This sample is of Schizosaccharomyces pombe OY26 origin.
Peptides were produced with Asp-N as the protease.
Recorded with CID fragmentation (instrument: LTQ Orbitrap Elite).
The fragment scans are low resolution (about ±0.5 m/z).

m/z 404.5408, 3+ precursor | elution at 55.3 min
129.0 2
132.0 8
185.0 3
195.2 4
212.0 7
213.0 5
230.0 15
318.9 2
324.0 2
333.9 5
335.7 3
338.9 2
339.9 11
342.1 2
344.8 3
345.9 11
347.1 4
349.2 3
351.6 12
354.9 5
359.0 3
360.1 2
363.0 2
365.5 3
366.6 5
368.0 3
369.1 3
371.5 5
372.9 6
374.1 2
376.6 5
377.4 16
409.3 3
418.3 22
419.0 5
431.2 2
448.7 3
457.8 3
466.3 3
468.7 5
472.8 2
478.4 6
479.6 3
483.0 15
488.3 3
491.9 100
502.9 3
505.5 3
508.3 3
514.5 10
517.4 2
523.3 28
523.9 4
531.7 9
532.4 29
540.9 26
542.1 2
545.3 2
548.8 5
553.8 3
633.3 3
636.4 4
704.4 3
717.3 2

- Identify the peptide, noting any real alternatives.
  DNFAKGTKSML
Certainty: confident, 99%

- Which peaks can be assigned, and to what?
    478.4 y(4)+
  636.4 y(6)+
  418.3 y(8)++
  491.9 y(9)++
  230.0 b(2)+
  377.4 b(3)+
  633.3 b(6)+
  540.9 b(10)++
  483.0 y(9)-H2O++

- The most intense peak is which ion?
  For m/z 491.9, the assignment is y(9)++: the last 9 residues (FAKGTKSML), charge 2+.

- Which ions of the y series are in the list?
  y4, y6, y8 and y9.

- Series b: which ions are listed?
  b2, b3, b6 and b10.

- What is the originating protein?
  Phosphoglycerate kinase (pgk1, O60101), residues 343 to 353.